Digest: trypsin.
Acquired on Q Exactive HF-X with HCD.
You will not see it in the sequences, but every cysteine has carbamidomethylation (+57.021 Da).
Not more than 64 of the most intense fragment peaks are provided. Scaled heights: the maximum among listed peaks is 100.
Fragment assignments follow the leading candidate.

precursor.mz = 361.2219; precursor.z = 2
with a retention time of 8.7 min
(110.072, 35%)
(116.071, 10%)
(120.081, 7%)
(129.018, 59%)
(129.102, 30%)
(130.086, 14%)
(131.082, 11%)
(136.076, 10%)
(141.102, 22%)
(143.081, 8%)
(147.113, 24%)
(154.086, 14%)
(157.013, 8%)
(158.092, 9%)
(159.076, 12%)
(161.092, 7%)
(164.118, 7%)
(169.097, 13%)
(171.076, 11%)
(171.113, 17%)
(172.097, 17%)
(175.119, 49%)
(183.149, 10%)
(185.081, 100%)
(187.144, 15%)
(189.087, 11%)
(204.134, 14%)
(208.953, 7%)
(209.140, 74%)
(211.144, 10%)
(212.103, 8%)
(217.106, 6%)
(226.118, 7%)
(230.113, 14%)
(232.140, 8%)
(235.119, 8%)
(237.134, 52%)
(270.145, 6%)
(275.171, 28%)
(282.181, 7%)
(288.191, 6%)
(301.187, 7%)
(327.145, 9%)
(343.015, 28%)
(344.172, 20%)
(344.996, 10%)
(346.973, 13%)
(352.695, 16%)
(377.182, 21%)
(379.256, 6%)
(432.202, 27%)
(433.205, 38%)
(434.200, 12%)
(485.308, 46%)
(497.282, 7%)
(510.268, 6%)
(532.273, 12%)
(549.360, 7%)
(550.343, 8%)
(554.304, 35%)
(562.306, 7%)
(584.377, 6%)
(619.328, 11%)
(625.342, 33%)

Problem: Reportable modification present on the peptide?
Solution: No, nothing to report.

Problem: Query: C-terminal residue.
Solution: K = lysine.

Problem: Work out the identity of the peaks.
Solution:
147.11: y1 +K
204.13: y2 +G
275.17: y3 +A
485.31: y5 +PI
584.38: y6 +V
237.13: b2 +HV
129.10: y1-18
130.09: y1-17
209.14: a2
282.18: int(PIA)
110.07: imm H

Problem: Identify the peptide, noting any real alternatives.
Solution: HVPIAGK, confident

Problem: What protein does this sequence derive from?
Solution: Actin-related protein 3 (A0A0F7SR50), residues 201 to 207.

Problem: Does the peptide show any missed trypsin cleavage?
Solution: There are none.